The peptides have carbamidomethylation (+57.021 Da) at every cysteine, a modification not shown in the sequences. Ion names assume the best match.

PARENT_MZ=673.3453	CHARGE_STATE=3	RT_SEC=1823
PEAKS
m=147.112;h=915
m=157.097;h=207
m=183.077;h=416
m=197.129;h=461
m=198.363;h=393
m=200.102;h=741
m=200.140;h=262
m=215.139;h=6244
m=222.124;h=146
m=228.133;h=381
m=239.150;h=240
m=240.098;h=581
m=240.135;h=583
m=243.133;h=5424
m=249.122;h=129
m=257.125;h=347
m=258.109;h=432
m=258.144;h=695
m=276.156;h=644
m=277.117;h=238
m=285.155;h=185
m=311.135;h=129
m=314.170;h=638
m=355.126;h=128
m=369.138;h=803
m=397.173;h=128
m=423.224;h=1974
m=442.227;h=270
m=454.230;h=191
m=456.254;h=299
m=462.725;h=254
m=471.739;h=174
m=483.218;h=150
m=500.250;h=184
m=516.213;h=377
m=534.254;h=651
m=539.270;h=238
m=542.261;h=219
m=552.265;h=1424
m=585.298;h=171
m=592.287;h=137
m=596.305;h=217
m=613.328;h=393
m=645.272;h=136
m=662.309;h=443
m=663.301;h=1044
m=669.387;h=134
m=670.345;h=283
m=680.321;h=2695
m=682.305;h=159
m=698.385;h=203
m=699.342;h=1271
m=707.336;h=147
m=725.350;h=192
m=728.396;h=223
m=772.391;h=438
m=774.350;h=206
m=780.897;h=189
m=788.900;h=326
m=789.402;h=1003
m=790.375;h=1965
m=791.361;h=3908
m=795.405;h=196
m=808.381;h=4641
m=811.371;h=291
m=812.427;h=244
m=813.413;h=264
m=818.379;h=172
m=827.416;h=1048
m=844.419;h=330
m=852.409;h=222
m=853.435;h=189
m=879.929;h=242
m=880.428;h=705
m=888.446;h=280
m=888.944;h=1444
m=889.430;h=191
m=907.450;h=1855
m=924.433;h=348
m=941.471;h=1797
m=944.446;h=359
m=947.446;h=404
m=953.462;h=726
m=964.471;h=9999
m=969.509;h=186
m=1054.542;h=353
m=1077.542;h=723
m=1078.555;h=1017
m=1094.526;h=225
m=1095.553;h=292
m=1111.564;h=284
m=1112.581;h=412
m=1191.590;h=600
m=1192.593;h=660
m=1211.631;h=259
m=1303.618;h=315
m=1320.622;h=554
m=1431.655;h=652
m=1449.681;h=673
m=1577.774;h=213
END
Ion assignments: 147.11 is y(1) +K, 276.16 is y(2) +E, 423.22 is y(3) +F, 552.27 is y(4) +E, 680.32 is y(5) +Q, 808.38 is y(6) +Q, 907.45 is y(7) +V, 454.23 is y(7)++, 964.47 is y(8) +G, 1077.54 is y(9) +L, 1191.59 is y(10) +N, 596.31 is y(10)++, 1320.62 is y(11) +E, 788.90 is y(13)++ +KQ, 888.45 is y(15)++ +AQ, 243.13 is b(2) +LE, 314.17 is b(3) +A, 442.23 is b(4) +Q, 698.39 is b(6) +KQ, 827.42 is b(7) +E, 941.47 is b(8) +N, 1054.54 is b(9) +L, 1111.56 is b(10) +G, 258.14 is y(2)-H2O, 534.25 is y(4)-H2O, 662.31 is y(5)-H2O, 663.30 is y(5)-NH3, 790.38 is y(6)-H2O, 791.36 is y(6)-NH3, 889.43 is y(7)-H2O, 947.45 is y(8)-NH3, 1303.62 is y(11)-NH3, 1431.66 is y(12)-NH3, 844.42 is y(14)-NH3++, 879.93 is y(15)-NH3++, 944.45 is y(16)-NH3++, 924.43 is b(8)-NH3, 462.73 is b(8)-NH3++, 1094.53 is b(10)-NH3, 1577.77 is b(14)-H2O, 789.40 is b(14)-H2O++, 215.14 is a(2), 157.10 is internal GV, 200.10 is internal AQ, 200.14 is internal NL-CO, 228.13 is internal NL, 240.10 is internal QE-H2O, 249.12 is internal EF-CO, 257.13 is internal QQ, 258.11 is internal QE, 277.12 is internal EF, 285.16 is internal NLG, 456.25 is internal AQKQ, 1192.59 is y(10) iso1
Peptide: LEAQKQENLGVQQEFEK (99%)
Elemental formula: C87H140N24O31
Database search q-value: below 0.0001
Protein: Prefoldin subunit 6 (SMACR_07469, A0A8S8ZHB4)
Location: 33-49
Taxon: Sordaria macrospora
Measured neutral mass: 2017.014 Da

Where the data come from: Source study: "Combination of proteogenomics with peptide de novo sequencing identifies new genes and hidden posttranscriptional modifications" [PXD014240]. Species of origin: Sordaria macrospora. The sample: strain: R19027 (wild type); genotype: wild type; genome: PRJNA391581; material: mycelium; time: 7 days; medium: BMM liquid medium; method: trypsin digestion, pH 8. The peptides come from proteins digested with trypsin.